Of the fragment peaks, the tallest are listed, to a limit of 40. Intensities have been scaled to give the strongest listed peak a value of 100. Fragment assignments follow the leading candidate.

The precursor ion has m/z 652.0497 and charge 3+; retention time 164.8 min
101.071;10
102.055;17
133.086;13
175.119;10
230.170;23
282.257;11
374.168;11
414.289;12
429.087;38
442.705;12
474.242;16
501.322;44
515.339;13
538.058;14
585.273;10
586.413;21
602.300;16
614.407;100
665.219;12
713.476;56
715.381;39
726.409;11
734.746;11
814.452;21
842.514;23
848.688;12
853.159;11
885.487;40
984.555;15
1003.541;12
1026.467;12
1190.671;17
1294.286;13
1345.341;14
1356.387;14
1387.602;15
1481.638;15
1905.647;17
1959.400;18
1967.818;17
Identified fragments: y1 +R 175.119 | y4 +NQG 474.242 | y5 +Q 602.300 | y6 +L 715.381 | y7 +V 814.452 | y8 +A 885.487 | y9 +V 984.555 | b2 +[+229.1629]-LA 414.289 | b3 +S 501.322 | b4 +I 614.407 | b5 +V 713.476 | b6 +E 842.514 | y5-NH3 585.273 | a4 586.413 | imm. Q 101.071 | imm. E 102.055 | whole tag 230.170
Peptide: [+229.1629]-LASIVEQVAVLQNQGR
Posterior probability: 99%
Modified residues: a TMT 6/10/11-plex tag on the N-terminus; Chemical formula: C82[13C]4H149N24[15N]O26; Precursor error: +3.2 ppm; Matched intensity: 59%; Cleavages seen: 12 of 15; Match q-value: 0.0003; Protein: Delta-1-pyrroline-5-carboxylate synthase (A0A3Q2GMN9); Location: 77-92; Taxon: Cyprinodon variegatus; Neutral mass: 1953.127 Da

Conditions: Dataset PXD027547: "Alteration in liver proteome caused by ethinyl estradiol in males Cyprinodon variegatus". Organism of origin: Cyprinodon variegatus. The sample: run type: fraction series; material: liver; sex: male; TMT mix: 5 ethinyl estradiol 100 ng/L pools and 5 solvent control (DMSO) pools; time: 7 days exposure. Enzyme used for proteolysis: trypsin. Instrument of acquisition: LTQ Orbitrap Elite.